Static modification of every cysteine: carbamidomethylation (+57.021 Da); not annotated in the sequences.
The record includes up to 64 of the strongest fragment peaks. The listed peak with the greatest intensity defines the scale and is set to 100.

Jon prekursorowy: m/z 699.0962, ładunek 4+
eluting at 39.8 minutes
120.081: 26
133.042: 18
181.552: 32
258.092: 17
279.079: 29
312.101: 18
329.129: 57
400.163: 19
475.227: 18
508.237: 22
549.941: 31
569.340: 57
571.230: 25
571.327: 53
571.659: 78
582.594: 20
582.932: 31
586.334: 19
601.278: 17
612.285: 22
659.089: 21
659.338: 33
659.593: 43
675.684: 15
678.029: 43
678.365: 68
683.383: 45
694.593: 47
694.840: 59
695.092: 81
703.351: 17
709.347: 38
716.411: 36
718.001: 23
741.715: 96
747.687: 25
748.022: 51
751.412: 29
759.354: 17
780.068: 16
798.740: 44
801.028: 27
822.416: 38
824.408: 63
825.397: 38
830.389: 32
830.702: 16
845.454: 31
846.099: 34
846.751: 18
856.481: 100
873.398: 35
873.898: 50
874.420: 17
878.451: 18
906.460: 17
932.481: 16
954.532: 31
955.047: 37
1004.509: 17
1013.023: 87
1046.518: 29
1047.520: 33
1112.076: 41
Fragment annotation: 475.23: y4; 612.29: y5; 759.35: y6; 830.39: y7; 508.24: y9++; 1013.02: y17++; 675.68: y17+++; 1112.08: y19++; 741.72: y19+++; 798.74: y21+++; 822.42: y22+++; 846.10: y23+++; 878.45: y24+++; 659.09: y24++++; 258.09: b2; 329.13: b3; 400.16: b4; 571.23: b6; 1004.51: y17-NH3++; 133.04: a1; 694.59: prec-H2O++++; 694.84: prec-NH3++++; 120.08: Imm-F; 659.34: y24++++ isotope; 659.59: y24++++ 2nd isotope; 695.09: prec-NH3++++ isotope
Likeliest peptide: CPAAGNPTPTIRWLKDGQAFHGENR
Estimated probability: 0.90
Modified residues: only the fixed ones
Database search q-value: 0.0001
Protein: Fibroblast growth factor receptor 4 (FGFR4, P22455)
Protein positions: 172-196
Taxon: Homo sapiens
Order not fixed by the main ion series: G5-N6, P7-T8, P9-D16, G17-Q18, G22-R25

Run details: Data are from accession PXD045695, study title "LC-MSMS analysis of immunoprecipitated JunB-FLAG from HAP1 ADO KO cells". The sample was prepared from Homo sapiens. Experimental condition: strain: HAP1; material: cells; genotype: ADO knockout, transfected with JUNB-FLAG plasmid; health: chronic myelogenous leukemia derived cell line; treatment: non-targeting control siRNA; dose: 25 nM siRNA; medium: IMDM; extract: JUNB-FLAG immunoprecipitation (Flag-Trap), Arg-C digest. Acquired on Orbitrap Eclipse with HCD.